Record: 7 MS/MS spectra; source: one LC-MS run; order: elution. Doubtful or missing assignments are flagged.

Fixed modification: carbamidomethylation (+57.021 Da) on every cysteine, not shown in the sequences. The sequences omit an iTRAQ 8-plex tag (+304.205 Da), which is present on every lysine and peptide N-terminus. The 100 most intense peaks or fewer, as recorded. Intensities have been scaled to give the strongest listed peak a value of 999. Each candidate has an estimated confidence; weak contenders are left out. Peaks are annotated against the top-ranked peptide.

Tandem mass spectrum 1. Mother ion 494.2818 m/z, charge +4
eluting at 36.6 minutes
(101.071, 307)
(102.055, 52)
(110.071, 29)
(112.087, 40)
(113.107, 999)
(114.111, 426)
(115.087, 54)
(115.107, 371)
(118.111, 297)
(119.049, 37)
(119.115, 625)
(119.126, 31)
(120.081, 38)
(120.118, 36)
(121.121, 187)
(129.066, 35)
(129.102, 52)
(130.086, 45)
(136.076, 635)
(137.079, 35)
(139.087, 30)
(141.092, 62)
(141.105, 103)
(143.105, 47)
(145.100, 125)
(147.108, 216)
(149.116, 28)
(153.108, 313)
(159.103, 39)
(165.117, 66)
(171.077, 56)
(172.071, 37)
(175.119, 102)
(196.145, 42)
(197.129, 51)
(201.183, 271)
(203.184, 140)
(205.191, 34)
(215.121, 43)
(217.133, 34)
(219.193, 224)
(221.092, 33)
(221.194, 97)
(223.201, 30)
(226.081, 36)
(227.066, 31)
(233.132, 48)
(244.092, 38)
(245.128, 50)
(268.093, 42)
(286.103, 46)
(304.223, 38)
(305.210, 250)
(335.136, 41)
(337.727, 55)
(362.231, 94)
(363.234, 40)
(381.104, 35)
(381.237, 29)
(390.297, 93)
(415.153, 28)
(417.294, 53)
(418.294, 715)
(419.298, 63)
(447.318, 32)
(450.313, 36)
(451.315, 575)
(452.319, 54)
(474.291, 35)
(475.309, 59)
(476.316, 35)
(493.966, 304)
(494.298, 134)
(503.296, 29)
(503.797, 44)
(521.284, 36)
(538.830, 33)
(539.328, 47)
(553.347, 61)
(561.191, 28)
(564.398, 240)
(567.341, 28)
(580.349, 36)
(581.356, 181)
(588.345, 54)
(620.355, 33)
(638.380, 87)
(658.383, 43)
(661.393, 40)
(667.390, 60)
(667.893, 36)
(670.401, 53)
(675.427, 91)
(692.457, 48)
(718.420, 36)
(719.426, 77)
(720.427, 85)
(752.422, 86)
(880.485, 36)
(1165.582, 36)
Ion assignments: 451.315: y1 | 564.398: y2 | 692.457: y3 | 418.294: b1 | 581.356: b2 | 638.380: b3 | 752.422: b4 | 880.485: b5 | 675.427: y3-NH3 | 390.297: a1 | 415.153: internal-GNQD | 101.071: imm(Q) | 136.076: imm(Y) | 305.210: cleaved tag | 113.107: reporter | 114.111: reporter | 115.107: reporter | 118.111: reporter | 119.115: reporter | 120.118: reporter | 121.121: reporter | 137.079: imm(Y) iso1 | 419.298: b1 iso1 | 452.319: y1 iso1
Suggested sequence: IYGNQDTSVQLK [firm, 99%]
Mods: only the fixed ones; Formula: C73[13C]14H144N22[15N]2O27; Cleavages seen: 8 of 11

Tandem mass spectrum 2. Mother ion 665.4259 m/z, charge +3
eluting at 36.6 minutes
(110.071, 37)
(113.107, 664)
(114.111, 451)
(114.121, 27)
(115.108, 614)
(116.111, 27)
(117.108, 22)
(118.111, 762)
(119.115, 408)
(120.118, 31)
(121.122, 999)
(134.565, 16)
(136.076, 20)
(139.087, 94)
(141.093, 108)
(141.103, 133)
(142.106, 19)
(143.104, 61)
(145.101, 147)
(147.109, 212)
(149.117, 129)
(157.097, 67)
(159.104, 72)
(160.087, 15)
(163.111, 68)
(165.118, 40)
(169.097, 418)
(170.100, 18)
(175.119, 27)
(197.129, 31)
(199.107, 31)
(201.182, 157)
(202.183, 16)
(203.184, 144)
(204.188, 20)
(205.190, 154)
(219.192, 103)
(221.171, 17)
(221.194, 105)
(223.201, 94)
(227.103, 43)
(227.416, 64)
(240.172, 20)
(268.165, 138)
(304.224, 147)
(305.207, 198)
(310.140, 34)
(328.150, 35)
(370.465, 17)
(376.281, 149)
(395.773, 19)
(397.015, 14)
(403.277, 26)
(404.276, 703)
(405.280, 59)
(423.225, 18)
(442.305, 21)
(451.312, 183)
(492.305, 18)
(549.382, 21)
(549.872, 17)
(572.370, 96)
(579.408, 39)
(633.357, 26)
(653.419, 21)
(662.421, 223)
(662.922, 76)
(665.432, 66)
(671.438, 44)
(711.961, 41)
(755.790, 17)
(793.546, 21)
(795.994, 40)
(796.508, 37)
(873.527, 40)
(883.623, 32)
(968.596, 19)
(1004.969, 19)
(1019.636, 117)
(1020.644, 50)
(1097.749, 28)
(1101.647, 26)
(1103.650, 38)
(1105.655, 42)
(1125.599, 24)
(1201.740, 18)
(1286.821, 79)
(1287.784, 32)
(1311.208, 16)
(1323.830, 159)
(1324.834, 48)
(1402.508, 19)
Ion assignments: 451.312: y1 | 883.623: y2 | 442.305: y2(2+) | 1097.749: y4 | 549.382: y4(2+) | 1323.830: y6 | 662.421: y6(2+) | 711.961: y7(2+) | 795.994: y9(2+) | 404.276: b1 | 572.370: b3 | 671.438: b4 | 653.419: b4-H2O | 376.281: a1 | 665.432: precursor(3+) | 268.165: internal-PAV | 310.140: internal-PET-H2O | 328.150: internal-PET | 873.527: internal-PETLK | 113.107: reporter | 114.111: reporter | 114.121: reporter | 115.108: reporter | 116.111: reporter | 117.108: reporter | 118.111: reporter | 119.115: reporter | 120.118: reporter | 121.122: reporter | 405.280: b1 iso1 | 662.922: y6(2+) iso1 | 1324.834: y6 iso1
Suggested sequence: VPAVPETLKK [firm, 98%]
Mods: only the fixed ones; Formula: C71[13C]21H160N21[15N]3O23; Cleavages seen: 6 of 9

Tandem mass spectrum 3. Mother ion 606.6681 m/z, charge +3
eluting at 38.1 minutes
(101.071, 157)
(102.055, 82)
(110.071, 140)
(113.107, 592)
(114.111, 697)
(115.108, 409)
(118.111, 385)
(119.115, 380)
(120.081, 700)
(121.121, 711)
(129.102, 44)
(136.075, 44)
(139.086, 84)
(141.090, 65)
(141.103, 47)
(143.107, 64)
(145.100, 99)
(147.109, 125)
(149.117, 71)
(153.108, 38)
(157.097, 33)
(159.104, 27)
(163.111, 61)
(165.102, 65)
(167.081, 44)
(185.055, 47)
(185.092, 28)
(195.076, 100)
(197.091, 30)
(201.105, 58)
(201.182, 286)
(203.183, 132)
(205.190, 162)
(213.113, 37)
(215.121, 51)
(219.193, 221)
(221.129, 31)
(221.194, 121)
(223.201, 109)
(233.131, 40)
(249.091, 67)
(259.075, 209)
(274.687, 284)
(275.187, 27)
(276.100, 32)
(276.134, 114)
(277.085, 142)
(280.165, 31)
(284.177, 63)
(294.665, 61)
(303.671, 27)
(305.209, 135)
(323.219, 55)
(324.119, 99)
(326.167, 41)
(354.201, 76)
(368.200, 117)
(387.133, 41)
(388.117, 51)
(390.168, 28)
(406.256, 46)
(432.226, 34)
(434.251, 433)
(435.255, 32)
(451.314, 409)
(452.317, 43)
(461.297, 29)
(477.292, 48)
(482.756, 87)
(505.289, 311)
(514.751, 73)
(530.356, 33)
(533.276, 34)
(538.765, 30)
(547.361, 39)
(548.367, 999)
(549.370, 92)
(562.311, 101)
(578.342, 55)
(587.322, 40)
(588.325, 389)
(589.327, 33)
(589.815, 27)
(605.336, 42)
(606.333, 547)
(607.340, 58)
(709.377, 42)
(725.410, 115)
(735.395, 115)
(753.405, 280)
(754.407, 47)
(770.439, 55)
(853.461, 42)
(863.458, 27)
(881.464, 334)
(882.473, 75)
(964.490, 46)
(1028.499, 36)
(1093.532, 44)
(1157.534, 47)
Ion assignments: 451.314: y1 | 548.367: y2 | 274.687: y2(2+) | 434.251: b1 | 505.289: b2 | 753.405: b4 | 881.464: b5 | 1028.499: b6 | 1157.534: b7 | 530.356: y2-H2O | 588.325: b3-H2O | 735.395: b4-H2O | 863.458: b5-H2O | 1093.532: b7-CH4SO | 406.256: a1 | 477.292: a2 | 578.342: a3 | 725.410: a4 | 853.461: a5 | 249.091: internal-M[Oxidation]E-CO | 259.075: internal-M[Oxidation]E-H2O | 276.100: internal-QM[Oxidation] | 276.134: internal-FQ | 277.085: internal-M[Oxidation]E | 390.168: internal-M[Oxidation]EL | 101.071: imm(Q) | 102.055: imm(E) | 305.209: cleaved tag | 113.107: reporter | 114.111: reporter | 115.108: reporter | 118.111: reporter | 119.115: reporter | 121.121: reporter | 275.187: y2(2+) iso1 | 435.255: b1 iso1 | 452.317: y1 iso1 | 549.370: y2 iso1 | 589.327: b3-H2O iso1 | 754.407: b4 iso1 | 882.473: b5 iso1
Suggested sequence: EATFQM[Oxidation]ELPK [firm, 99%]
Mods: oxidation on M6; Formula: C67[13C]14H132N18[15N]2O24S; Cleavages seen: 8 of 9

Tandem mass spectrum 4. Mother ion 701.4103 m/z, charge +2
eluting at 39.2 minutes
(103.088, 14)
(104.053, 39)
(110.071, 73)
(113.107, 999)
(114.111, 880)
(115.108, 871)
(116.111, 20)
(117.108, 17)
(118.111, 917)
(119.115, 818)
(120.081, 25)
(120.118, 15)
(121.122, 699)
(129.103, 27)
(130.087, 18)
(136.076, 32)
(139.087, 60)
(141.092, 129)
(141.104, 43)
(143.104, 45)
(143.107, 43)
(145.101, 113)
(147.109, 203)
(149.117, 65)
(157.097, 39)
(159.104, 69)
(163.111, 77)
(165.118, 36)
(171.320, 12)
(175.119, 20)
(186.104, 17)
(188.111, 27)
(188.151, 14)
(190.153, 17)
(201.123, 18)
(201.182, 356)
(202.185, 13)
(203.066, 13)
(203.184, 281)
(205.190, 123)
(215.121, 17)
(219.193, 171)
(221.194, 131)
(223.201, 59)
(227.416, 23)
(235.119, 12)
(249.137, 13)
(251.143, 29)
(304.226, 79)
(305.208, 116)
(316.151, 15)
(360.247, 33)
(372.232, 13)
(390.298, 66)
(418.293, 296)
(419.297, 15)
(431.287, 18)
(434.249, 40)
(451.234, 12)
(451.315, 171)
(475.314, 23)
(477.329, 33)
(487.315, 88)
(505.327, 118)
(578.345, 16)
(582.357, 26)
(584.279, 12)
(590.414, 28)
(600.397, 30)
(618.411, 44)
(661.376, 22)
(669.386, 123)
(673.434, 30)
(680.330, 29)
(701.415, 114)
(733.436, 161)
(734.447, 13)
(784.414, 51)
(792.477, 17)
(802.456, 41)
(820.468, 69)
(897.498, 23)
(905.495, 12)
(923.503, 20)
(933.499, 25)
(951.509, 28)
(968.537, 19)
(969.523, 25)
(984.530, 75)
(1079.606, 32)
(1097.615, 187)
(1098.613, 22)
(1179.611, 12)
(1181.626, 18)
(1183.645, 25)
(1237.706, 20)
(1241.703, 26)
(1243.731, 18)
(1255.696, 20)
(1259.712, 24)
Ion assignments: 451.315: y1 | 582.357: y2 | 669.386: y3 | 784.414: y4 | 897.498: y5 | 984.530: y6 | 418.293: b1 | 505.327: b2 | 618.411: b3 | 733.436: b4 | 820.468: b5 | 951.509: b6 | 487.315: b2-H2O | 600.397: b3-H2O | 802.456: b5-H2O | 933.499: b6-H2O | 390.298: a1 | 477.329: a2 | 590.414: a3 | 792.477: a5 | 701.415: precursor(2+) | 316.151: internal-SLD | 104.053: imm(M) | 113.107: reporter | 114.111: reporter | 115.108: reporter | 116.111: reporter | 117.108: reporter | 118.111: reporter | 119.115: reporter | 120.118: reporter | 121.122: reporter | 419.297: b1 iso1
Suggested sequence: LSLDSMK [firm, 99%]
Mods: only the fixed ones; Formula: C47[13C]14H108N14[15N]2O18S; Cleavages seen: 6 of 6; Organism: Capra hircus

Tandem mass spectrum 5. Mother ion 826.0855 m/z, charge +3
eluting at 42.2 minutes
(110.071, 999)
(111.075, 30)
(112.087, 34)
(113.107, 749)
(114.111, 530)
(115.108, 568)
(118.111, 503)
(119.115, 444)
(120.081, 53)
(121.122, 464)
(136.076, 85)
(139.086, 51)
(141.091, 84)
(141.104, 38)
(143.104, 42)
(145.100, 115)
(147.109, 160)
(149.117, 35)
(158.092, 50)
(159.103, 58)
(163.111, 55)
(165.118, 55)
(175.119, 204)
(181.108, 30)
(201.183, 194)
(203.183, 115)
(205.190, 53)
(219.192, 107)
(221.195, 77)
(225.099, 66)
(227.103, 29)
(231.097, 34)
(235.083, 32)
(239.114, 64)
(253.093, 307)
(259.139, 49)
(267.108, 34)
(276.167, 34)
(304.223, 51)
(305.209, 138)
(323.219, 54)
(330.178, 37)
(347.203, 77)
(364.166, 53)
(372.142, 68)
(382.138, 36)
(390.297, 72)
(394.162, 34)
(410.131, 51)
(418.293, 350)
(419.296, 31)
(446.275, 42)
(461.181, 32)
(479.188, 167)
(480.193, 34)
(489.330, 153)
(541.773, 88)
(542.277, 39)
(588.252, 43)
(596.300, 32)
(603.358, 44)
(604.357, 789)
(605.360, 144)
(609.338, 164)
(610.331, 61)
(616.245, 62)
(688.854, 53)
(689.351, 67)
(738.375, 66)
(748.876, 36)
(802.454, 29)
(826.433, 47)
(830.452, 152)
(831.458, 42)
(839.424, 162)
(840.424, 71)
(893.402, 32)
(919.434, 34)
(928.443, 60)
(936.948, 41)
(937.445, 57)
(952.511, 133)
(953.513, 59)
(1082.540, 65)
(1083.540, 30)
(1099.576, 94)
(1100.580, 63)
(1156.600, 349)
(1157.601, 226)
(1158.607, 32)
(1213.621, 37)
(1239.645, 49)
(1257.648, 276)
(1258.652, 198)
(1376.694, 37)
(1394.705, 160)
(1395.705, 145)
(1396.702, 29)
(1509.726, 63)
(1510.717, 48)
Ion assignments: 175.119: y1 | 276.167: y2 | 347.203: y3 | 446.275: y4 | 609.338: y5 | 738.375: y6 | 839.424: y7 | 952.511: y8 | 1099.576: y9 | 1156.600: y10 | 1257.648: y11 | 1394.705: y12 | 1509.726: y13 | 936.948: y16(2+) | 418.293: b1 | 489.330: b2 | 604.357: b3 | 830.452: b5 | 1082.540: b7 | 541.773: b7(2+) | 158.092: y1-NH3 | 259.139: y2-NH3 | 330.178: y3-NH3 | 1239.645: y11-H2O | 1376.694: y12-H2O | 688.854: y12-H2O(2+) | 689.351: y12-NH3(2+) | 928.443: y16-NH3(2+) | 390.297: a1 | 802.454: a5 | 225.099: internal-HD-CO | 227.103: internal-PE | 231.097: internal-TE | 239.114: internal-HT | 253.093: internal-HD | 267.108: internal-EH | 382.138: internal-EHD | 394.162: internal-TEY | 479.188: internal-DPEH | 616.245: internal-PEHDH | 110.071: imm(H) | 112.087: imm(R-NH3) | 136.076: imm(Y) | 113.107: reporter | 114.111: reporter | 115.108: reporter | 118.111: reporter | 119.115: reporter | 121.122: reporter | 111.075: imm(H) iso1 | 419.296: b1 iso1 | 480.193: internal-DPEH iso1 | 542.277: b7(2+) iso1 | 605.360: b3 iso1 | 831.458: b5 iso1 | 840.424: y7 iso1 | 937.445: y16(2+) iso1 | 953.513: y8 iso1 | 1083.540: b7 iso1 | 1100.580: y9 iso1 | 1157.601: y10 iso1 | 1158.607: y10 iso2 | 1258.652: y11 iso1 | 1395.705: y12 iso1 | 1396.702: y12 iso2 | 1510.717: y13 iso1
Suggested sequence: IADPEHDHTGFLTEYVATR [firm, 99%]
Mods: only the fixed ones; Formula: C103[13C]7H166N29[15N]O35; Cleavages seen: 17 of 18

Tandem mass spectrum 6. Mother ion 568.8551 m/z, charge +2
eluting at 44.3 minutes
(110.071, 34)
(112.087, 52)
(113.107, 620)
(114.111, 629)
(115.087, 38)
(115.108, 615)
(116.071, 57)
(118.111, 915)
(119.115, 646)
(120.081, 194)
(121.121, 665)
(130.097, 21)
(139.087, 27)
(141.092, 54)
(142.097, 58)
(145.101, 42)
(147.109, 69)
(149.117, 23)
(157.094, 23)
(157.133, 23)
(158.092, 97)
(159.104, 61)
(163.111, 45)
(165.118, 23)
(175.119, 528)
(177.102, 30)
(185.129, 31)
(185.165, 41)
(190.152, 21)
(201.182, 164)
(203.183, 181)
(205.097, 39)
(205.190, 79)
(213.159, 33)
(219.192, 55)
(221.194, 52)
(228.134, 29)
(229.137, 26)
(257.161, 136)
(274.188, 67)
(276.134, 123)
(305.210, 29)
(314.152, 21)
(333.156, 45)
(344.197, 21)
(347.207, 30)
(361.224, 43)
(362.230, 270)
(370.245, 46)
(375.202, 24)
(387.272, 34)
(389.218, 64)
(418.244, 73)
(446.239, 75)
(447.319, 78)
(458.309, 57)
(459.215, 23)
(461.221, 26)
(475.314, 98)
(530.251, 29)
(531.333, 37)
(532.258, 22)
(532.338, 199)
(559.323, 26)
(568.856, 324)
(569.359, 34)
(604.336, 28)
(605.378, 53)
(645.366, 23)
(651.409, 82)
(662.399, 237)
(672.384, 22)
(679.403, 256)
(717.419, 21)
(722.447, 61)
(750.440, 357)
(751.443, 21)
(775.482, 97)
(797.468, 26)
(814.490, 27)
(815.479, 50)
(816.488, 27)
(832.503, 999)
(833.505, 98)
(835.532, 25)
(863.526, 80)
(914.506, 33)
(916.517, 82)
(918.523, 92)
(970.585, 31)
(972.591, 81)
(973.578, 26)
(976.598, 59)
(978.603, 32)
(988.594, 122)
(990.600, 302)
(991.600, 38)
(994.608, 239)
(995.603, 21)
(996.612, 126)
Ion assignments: 175.119: y1 | 274.188: y2 | 387.272: y3 | 458.309: y4 | 605.378: y5 | 662.399: y6 | 775.482: y7 | 362.230: b1 | 475.314: b2 | 532.338: b3 | 679.403: b4 | 750.440: b5 | 863.526: b6 | 158.092: y1-NH3 | 257.161: y2-NH3 | 370.245: y3-NH3 | 645.366: y6-NH3 | 447.319: a2 | 651.409: a4 | 722.447: a5 | 835.532: a6 | 568.856: precursor(2+) | 276.134: internal-GFA | 389.218: internal-IGFA | 112.087: imm(R-NH3) | 305.210: cleaved tag | 113.107: reporter | 114.111: reporter | 115.108: reporter | 118.111: reporter | 119.115: reporter | 121.121: reporter | 569.359: precursor(2+) iso1 | 751.443: b5 iso1
Suggested sequence: GIGFAIVR [fair, 65%]; else GLGFAIVR [speculative, 35%]

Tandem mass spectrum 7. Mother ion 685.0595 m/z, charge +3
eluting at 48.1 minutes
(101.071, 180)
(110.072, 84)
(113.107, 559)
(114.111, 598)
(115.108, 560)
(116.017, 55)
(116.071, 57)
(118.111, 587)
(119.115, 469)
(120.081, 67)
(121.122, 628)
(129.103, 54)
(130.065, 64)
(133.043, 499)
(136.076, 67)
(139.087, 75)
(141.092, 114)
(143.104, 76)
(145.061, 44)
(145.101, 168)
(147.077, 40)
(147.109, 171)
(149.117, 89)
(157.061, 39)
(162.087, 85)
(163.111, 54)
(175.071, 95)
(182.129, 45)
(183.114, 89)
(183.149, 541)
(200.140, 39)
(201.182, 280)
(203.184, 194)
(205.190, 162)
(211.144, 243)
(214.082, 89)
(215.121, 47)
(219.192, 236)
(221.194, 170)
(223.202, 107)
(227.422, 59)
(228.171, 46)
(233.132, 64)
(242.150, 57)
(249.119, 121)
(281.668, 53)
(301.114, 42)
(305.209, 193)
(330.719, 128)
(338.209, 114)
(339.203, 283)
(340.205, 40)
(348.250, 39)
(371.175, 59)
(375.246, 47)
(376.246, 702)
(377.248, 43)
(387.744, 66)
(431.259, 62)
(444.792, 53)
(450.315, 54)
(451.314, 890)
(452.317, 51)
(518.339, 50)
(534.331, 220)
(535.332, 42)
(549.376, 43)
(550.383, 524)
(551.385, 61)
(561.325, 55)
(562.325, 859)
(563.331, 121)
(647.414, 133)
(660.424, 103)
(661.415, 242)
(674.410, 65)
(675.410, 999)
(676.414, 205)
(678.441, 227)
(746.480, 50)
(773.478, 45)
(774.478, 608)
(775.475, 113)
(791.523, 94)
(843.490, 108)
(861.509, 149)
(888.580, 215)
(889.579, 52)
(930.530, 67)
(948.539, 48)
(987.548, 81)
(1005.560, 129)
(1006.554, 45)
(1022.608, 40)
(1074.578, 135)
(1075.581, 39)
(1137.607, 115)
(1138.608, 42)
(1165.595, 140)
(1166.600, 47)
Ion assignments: 451.314: y1 | 550.383: y2 | 678.441: y3 | 791.523: y4 | 888.580: y5 | 444.792: y5(2+) | 376.246: b1 | 562.325: b2 | 675.410: b3 | 774.478: b4 | 861.509: b5 | 948.539: b6 | 1005.560: b7 | 1165.595: b8 | 661.415: y3-NH3 | 843.490: b5-H2O | 930.530: b6-H2O | 987.548: b7-H2O | 348.250: a1 | 534.331: a2 | 647.414: a3 | 746.480: a4 | 145.061: internal-SG | 147.077: internal-SS-CO | 157.061: internal-SS-H2O | 175.071: internal-SS | 183.149: internal-PL-CO | 211.144: internal-PL | 242.150: internal-LQ | 339.203: internal-PLQ | 371.175: internal-CPL | 101.071: imm(Q) | 133.043: imm(C(cam)) | 305.209: cleaved tag | 113.107: reporter | 114.111: reporter | 115.108: reporter | 118.111: reporter | 119.115: reporter | 121.122: reporter | 340.205: internal-PLQ iso1 | 377.248: b1 iso1 | 452.317: y1 iso1 | 535.332: a2 iso1 | 551.385: y2 iso1 | 563.331: b2 iso1 | 676.414: b3 iso1 | 775.475: b4 iso1 | 889.579: y5 iso1 | 1166.600: b8 iso1
Suggested sequence: AWLVSSGCPLQVK [firm, 99%]
Mods: only the fixed ones; Formula: C79[13C]14H153N23[15N]2O24S; Cleavages seen: 12 of 12; Organism: Capra hircus

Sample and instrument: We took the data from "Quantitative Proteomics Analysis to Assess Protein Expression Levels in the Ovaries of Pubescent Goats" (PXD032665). Sample origin: Capra hircus. Conditions of this sample: strain: Anhui white goat; material: ovary; itraq mix: prepubertal and pubertal ovaries. Protein cleavage by trypsin. The mass spectrometer was Q Exactive HF.